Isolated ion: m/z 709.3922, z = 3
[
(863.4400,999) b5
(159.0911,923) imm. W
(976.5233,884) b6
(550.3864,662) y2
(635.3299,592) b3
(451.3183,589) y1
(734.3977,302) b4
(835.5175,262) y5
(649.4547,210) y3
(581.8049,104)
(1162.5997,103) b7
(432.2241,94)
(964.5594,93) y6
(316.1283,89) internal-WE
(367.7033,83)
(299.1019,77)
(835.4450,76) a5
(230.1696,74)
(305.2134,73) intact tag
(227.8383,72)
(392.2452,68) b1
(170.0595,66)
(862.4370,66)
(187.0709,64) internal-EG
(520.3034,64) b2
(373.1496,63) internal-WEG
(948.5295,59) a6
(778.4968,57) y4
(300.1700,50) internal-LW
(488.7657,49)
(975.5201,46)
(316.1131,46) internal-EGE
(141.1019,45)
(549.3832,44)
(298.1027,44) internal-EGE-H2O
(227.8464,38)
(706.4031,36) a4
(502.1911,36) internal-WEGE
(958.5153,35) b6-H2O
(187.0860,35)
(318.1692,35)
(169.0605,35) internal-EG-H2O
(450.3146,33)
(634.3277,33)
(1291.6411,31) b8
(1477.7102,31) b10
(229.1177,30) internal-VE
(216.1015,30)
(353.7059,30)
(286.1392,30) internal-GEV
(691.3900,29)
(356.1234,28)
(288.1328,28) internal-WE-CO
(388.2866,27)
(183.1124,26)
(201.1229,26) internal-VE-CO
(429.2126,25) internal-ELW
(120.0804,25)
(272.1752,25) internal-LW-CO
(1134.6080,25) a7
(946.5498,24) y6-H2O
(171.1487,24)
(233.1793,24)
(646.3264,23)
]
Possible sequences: {"[TMTpro]-SQDVELWEGEVVK[TMTpro]": 0.99}
Formula: C83[13C]14H154N18[15N]4O30
Backbone bonds with an ion: 12 of 12
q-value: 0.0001
Taxon: Homo sapiens
Precursor neutral mass: 2125.155 Da

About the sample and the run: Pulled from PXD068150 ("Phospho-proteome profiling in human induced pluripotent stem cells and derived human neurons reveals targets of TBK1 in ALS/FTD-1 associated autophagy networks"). The sample material stems from Homo sapiens. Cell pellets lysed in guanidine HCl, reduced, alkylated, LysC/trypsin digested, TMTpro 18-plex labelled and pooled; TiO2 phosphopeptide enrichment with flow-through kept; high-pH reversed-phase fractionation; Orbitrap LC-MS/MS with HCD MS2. Enzymatic digestion was performed using trypsin. Fragmented by HCD.